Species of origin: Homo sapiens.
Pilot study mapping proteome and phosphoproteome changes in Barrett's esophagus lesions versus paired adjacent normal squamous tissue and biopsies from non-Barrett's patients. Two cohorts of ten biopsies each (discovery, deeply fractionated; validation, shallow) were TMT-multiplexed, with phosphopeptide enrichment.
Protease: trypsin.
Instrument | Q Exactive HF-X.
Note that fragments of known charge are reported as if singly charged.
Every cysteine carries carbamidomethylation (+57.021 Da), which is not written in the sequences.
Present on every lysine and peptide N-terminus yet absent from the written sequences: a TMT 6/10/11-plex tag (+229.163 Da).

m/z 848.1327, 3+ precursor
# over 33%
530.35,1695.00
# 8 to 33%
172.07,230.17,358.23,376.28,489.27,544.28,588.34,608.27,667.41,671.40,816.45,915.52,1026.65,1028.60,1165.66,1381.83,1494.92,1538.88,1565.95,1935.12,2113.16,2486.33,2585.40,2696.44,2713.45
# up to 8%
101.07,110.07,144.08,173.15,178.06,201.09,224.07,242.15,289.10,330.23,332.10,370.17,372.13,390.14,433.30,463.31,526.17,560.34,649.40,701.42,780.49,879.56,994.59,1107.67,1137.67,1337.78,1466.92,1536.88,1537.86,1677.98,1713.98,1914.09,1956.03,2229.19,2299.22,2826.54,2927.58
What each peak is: 230.17 tag ion, 1565.95 b10, 1494.92 b9, 1381.83 b8, 1935.12 b14, 1026.65 b5, 608.27 y5, 544.28 y5-CH4SO, 1466.92 a9, 101.07 imm(Q)
Best match: RKPADLQNLAPGTNPPFM[Oxidation]T
Assignment confidence: 35%
Other candidates: RKPADLQNLAPGTNP[Oxidation]PFMT - 15%; RKPADLQNLAPGTNPP[Oxidation]FMT - 15%
The peaks do not settle the modification site.